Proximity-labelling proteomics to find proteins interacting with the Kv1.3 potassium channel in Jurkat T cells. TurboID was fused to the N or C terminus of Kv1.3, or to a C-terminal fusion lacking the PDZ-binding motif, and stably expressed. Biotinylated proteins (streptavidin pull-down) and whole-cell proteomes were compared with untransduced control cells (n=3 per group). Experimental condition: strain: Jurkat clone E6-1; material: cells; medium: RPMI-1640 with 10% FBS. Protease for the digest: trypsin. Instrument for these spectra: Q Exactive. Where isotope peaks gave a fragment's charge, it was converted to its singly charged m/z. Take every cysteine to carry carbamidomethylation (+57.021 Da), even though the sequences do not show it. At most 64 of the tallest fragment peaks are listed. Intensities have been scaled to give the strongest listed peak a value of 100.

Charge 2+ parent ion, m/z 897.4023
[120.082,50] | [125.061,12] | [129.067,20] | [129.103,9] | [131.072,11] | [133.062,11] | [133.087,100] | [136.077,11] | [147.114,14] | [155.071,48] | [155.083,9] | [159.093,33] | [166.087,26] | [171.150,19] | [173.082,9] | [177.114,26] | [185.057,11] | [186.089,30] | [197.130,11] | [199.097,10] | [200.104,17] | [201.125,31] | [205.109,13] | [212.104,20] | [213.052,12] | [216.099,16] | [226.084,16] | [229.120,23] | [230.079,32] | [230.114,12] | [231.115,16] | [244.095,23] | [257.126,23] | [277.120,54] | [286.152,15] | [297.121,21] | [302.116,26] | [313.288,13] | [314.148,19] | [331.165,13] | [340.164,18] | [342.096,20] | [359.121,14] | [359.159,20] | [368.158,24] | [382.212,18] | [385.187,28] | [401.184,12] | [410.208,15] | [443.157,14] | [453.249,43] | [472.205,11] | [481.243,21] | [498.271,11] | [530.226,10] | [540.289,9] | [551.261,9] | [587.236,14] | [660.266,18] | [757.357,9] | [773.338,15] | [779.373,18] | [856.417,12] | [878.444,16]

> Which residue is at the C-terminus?
That is phenylalanine (F).

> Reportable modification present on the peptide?
The answer is no.

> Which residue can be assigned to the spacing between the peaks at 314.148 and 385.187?
Observed 71.039, residue mass 71.037, matched to alanine (A).

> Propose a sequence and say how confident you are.
  GAANALSGDVWDIDNEF: 0.99

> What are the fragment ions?
277.12 is y2-H2O, 120.08 is F immonium, 159.09 is W immonium, 385.19 is b5, 166.09 is y1, 368.16 is b5-NH3, 257.13 is int AAN, 297.12 is b4-NH3, 481.24 is b6-NH3, 359.16 is int SGDV, 129.07 is b2, 314.15 is b4, 200.10 is b3, 286.15 is a4, 359.12 is int DNE, 856.42 is b10, 401.18 is int DVW, 472.21 is int IDNE, 498.27 is b6, 530.23 is int WDID, 757.36 is b9